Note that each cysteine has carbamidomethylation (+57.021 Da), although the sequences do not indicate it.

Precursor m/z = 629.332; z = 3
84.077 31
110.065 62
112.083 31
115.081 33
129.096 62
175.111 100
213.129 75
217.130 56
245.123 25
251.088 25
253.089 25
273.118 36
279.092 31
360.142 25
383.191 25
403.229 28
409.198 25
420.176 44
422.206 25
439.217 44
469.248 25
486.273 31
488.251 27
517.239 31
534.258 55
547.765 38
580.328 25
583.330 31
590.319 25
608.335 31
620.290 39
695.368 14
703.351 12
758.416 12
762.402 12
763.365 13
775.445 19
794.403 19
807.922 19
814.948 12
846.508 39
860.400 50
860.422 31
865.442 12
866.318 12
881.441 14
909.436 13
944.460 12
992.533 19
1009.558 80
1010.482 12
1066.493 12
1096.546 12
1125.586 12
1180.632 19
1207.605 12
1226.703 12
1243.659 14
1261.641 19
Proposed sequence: RTPNRHDYALKPFDR (prob. 99%)
Theoretical neutral mass: 1884.9707 Da | Protein match: Phosphopentomutase (drm, P46353) | Residues: 210-224 | Species: Bacillus subtilis | Neutral mass: 1884.974 Da
Peak assignments: 1009.558 y8, 534.258 y4, 439.217 b7 2+, 620.290 int(PNRHD), 547.765 b9-NH3 2+, 273.118 y2-NH3, 608.335 b5-NH3, 517.239 y4-NH3, 860.422 b7-NH3, 488.251 int(KPFD), 469.248 b4, 775.445 y6, 992.533 y8-NH3, 1261.641 y10, 758.416 y6-NH3, 762.402 b6, 865.442 y14 2+, 1207.605 b10-NH3

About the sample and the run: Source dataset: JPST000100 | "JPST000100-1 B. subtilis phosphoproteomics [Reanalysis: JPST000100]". The biological material was derived from Bacillus subtilis. Sample conditions: extract: phosphopeptide enrichment. The enzyme used for digestion was trypsin. Data acquired on TripleTOF 5600.